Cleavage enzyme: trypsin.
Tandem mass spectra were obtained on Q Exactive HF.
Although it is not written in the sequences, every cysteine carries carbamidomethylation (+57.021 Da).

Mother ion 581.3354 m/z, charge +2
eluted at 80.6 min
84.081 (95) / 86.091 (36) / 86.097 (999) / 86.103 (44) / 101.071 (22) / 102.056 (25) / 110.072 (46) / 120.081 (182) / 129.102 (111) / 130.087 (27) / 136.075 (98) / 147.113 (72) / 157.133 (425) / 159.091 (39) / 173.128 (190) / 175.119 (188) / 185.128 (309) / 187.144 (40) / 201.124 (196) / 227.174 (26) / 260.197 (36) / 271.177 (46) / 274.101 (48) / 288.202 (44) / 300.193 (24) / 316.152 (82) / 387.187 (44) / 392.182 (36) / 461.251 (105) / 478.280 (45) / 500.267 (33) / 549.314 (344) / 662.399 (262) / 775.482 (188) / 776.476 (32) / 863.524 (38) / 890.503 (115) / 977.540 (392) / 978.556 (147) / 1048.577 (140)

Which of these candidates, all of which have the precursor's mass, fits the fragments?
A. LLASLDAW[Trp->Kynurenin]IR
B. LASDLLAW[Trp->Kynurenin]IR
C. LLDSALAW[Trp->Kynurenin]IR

B
Match counts for b and y ions: 6 for A, 12 for B and 8 for C.

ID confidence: very likely, 90%
Assignments:
86.10: L/I immonium
157.13: a2
159.09: W immonium
175.12: y1
185.13: b2
227.17: int. LL
271.18: y2-NH3
274.10: int. ASD
288.20: y2
316.15: int. SDL
387.19: b4
461.25: y3-NH3
478.28: y3
500.27: b5
549.31: y4
662.40: y5
775.48: y6
890.50: y7
977.54: y8
1048.58: y9